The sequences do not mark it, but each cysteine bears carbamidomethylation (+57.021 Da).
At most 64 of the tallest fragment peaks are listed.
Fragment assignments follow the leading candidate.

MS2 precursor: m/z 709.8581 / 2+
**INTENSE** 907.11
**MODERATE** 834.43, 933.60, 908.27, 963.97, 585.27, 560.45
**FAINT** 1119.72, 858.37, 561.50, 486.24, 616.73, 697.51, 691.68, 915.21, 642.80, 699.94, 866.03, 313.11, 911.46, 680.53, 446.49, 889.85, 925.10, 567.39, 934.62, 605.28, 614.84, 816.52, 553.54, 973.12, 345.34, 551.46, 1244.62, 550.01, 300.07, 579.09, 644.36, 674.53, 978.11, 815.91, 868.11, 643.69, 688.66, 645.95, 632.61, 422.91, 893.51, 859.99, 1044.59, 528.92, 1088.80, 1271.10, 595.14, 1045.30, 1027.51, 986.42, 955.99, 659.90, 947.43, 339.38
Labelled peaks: 345.34 -> y3, 446.49 -> y4, 674.53 -> y6, 834.43 -> y7, 933.60 -> y8, 1119.72 -> y9, 560.45 -> y9^2, 300.07 -> b3, 486.24 -> b4, 585.27 -> b5, 858.37 -> b7, 1244.62 -> b11, 816.52 -> y7-H2O, 567.39 -> b5-H2O, 934.62 -> y8 iso1
Peptide candidates:
1. DALWVCLDTGLR [0.99]
Mods: only the fixed ones
Molecular formula: C62H99N17O19S
Precursor error: -0.5 ppm
Share of listed intensity explained: 32%
Cleavages seen: 8 of 11
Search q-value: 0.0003
Precursor neutral mass: 1417.702 Da
Order not shown by the fragments: D1-L3, G10-L11

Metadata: Derived from Oryza sativa. The sample: material: undifferentiated cultured cells; extract: tryptic digest. The digestion used trypsin. The mass spectrometer was LTQ Orbitrap. The fragment scans are low resolution (about ±0.5 m/z).